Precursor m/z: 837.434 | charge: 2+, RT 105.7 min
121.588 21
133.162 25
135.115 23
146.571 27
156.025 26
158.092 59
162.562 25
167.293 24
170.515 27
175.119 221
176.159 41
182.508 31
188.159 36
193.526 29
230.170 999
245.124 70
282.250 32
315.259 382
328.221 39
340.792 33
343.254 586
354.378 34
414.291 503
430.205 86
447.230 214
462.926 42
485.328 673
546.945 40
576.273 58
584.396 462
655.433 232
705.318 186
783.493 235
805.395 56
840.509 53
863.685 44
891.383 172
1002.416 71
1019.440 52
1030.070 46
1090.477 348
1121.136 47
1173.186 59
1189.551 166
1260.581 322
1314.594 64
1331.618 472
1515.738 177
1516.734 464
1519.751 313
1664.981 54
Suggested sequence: (tmt)-LAAVAQGEEENASR
Conf.: firm
PTMs: a TMT 6/10/11-plex tag on the N-terminus; Formula: C66[13C]4H117N20[15N]O26; Intensity explained: 79%; From protein: GRIP and coiled-coil domain-containing protein 2 (GCC2, Q8IWJ2); Protein positions: 1656-1669; Order taken from the database: N11-S13
Assigned peaks:
y1-17	158.092
y1	175.119
tag ion	230.170
y2-17	245.124
a1	315.259
b1	343.254
b2	414.291
y4-17	430.205
y4	447.230
b3	485.328
y5	576.273
b4	584.396
b5	655.433
y6	705.318
b6	783.493
b7	840.509
y8	891.383
y9-17	1002.416
y9	1019.440
y10	1090.477
y11	1189.551
y12	1260.581
y13-17	1314.594
y13	1331.618

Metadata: The sample is from Homo sapiens. The sample: material: lung tissue; clinical group: never-smoker lung adenocarcinoma without EGFR or ALK alteration; extract: tryptic peptides, high-pH reversed-phase fraction, global proteome; fraction: 6. The digesting enzyme was trypsin. Instrument = Q Exactive; fragmentation = HCD.